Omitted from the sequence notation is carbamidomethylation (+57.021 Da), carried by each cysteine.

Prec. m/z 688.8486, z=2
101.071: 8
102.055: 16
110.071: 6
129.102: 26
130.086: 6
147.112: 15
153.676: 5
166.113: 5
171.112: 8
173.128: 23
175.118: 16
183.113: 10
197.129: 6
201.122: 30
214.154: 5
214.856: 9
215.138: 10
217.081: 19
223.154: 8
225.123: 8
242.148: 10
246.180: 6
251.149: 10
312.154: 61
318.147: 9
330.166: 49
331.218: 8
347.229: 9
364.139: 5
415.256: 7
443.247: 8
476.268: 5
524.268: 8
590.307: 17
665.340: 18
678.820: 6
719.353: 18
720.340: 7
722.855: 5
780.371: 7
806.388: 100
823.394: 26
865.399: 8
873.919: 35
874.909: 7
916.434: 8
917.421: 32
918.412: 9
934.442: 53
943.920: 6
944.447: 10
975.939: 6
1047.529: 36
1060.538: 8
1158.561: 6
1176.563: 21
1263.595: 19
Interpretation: ISELQSENETVK (confident, 99%)
Modifications: none; Theoretical neutral mass: 1375.6831 Da; Precursor mass error: -0.3 ppm; Intensity explained: 69%; Source protein: Putative odorant binding protein 69 (OBP69, G8B1S4); Order taken from the database: none
Fragment annotation: 147.112 -> y1 | 246.180 -> y2 | 347.229 -> y3 | 476.268 -> y4 | 590.307 -> y5 | 719.353 -> y6 | 806.388 -> y7 | 934.442 -> y8 | 1047.529 -> y9 | 524.268 -> y9++ | 1176.563 -> y10 | 1263.595 -> y11 | 201.122 -> b2 | 330.166 -> b3 | 443.247 -> b4 | 129.102 -> y1-H2O | 130.086 -> y1-NH3 | 916.434 -> y8-H2O | 917.421 -> y8-NH3 | 1158.561 -> y10-H2O | 183.113 -> b2-H2O | 312.154 -> b3-H2O | 173.128 -> a2 | 214.154 -> int(LQ-CO) | 217.081 -> int(SE) | 242.148 -> int(LQ) | 101.071 -> imm(Q) | 102.055 -> imm(E)

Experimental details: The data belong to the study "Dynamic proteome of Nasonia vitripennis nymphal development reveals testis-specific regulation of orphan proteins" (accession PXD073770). This sample is of Nasonia vitripennis origin. The proteins were cleaved with trypsin. The peptides were measured on Q Exactive HF.